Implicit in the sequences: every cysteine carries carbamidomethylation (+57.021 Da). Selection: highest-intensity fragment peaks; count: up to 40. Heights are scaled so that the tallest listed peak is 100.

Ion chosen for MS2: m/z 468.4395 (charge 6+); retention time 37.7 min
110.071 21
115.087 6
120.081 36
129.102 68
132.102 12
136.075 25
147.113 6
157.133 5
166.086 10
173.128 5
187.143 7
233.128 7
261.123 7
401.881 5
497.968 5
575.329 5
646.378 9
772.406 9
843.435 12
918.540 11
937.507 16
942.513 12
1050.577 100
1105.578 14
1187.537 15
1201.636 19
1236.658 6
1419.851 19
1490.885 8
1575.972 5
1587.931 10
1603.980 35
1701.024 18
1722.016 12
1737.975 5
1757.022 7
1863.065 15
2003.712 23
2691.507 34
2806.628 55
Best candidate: LATRVRTHDLKKIAPYVAHNFNKL [0.90]
Share of listed intensity explained: 50%
Precursor neutral mass: 2804.593 Da
What each peak is:
110.071 21 imm(H)
115.087 6 unknown
120.081 36 imm(F)
129.102 68 unknown
132.102 12 y1
136.075 25 imm(Y)
147.113 6 unknown
157.133 5 a2
166.086 10 unknown
173.128 5 unknown
187.143 7 unknown
233.128 7 internal PY-CO
261.123 7 internal PY
401.881 5 unknown
497.968 5 unknown
575.329 5 unknown
646.378 9 b11 2+
772.406 9 y6
843.435 12 y7
918.540 11 unknown
937.507 16 unknown
942.513 12 y8
1050.577 100 b9
1105.578 14 y9
1187.537 15 unknown
1201.636 19 unknown
1236.658 6 unknown
1419.851 19 b12
1490.885 8 unknown
1575.972 5 a14
1587.931 10 unknown
1603.980 35 b14
1701.024 18 b15
1722.016 12 unknown
1737.975 5 unknown
1757.022 7 unknown
1863.065 15 unknown
2003.712 23 unknown
2691.507 34 unknown
2806.628 55 unknown

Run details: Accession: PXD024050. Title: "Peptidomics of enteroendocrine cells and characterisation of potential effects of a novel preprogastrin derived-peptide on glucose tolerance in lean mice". The sample analysed here came from Mus musculus. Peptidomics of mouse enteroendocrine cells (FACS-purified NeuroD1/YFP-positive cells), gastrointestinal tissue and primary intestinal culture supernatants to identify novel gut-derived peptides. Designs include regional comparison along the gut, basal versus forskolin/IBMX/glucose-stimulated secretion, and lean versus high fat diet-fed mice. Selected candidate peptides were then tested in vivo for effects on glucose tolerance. Take into account that no protease digestion was applied to these peptides. The measurements were made on Q Exactive.